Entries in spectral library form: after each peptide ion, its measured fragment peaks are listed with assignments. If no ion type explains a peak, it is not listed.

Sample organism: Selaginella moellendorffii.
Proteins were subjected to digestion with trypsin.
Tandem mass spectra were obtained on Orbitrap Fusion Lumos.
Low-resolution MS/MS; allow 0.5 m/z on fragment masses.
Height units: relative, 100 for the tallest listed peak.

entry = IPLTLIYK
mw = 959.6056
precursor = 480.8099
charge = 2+
m/z RA Ion
211.2 2 b_2
415.5 3 y_7-H2O^2+
424.5 100 y_7^2+
472.1 5 precursor-H2O^2+
637.5 6 y_5
638.6 2 y_5 isotope
750.6 20 y_6
751.6 9 y_6 isotope
847.7 24 y_7
848.7 13 y_7 isotope
P(correct): 0.99